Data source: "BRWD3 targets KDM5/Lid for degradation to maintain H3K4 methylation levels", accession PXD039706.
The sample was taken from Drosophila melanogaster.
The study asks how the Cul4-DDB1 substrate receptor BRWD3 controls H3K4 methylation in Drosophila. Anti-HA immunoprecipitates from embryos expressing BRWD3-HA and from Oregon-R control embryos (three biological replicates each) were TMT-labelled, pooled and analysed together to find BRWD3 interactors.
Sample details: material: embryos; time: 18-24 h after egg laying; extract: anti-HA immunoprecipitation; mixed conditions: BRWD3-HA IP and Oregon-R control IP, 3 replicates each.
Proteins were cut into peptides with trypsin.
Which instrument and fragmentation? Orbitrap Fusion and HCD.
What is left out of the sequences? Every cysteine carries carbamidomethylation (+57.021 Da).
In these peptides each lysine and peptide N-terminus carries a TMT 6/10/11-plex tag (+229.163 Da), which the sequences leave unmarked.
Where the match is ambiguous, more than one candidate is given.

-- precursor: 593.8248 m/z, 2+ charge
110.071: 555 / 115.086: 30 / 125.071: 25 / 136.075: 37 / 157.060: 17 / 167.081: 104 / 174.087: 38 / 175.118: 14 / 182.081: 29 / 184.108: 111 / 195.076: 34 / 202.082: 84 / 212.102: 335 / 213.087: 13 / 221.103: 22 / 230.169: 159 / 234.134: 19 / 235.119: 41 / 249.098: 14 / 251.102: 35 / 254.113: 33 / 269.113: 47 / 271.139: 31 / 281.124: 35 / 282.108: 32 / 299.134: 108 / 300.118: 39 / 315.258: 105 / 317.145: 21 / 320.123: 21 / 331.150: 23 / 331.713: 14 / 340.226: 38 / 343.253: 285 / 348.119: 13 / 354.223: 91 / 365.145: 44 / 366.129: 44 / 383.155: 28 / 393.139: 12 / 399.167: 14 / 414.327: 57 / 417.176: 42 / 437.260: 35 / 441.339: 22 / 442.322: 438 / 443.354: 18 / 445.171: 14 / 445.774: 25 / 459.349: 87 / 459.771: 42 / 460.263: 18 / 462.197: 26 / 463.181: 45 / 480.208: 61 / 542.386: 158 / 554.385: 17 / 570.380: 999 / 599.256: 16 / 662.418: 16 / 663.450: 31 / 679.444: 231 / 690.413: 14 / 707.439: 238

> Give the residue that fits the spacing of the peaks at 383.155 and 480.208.
That is a gap of 97.053, so it matches proline (P) (residue mass 97.053).

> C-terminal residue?
Tyrosine (Y).

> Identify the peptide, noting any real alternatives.
LVQHPNSY
How sure: 0.99

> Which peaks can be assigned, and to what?
- immonium H, 110.071
- immonium Y, 136.075
- int. NS-CO, 174.087
- y1, 182.081
- int. PN-CO, 184.108
- int. NS, 202.082
- int. PN, 212.102
- whole tag, 230.169
- int. HP, 235.119
- y2-H2O, 251.102
- y2, 269.113
- int. PNS-H2O, 281.124
- int. PNS, 299.134
- a1, 315.258
- b1, 343.253
- b4++, 354.223
- y3-H2O, 365.145
- y3-NH3, 366.129
- y3, 383.155
- a2, 414.327
- b2, 442.322
- b6++, 459.771
- y4-H2O, 462.197
- y4-NH3, 463.181
- y4, 480.208
- a3, 542.386
- b3, 570.380
- y5-H2O, 599.256
- a4, 679.444
- b4-NH3, 690.413
- b4, 707.439

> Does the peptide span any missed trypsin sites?
It has none.

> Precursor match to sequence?
Expected m/z 593.8245; deviation +0.5 ppm.

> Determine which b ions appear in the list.
b1, b2, b3, b4 and b6.

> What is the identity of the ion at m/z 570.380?
Peak at m/z 570.380, assigned b3: the first 3 residues (LVQ), charge 1+.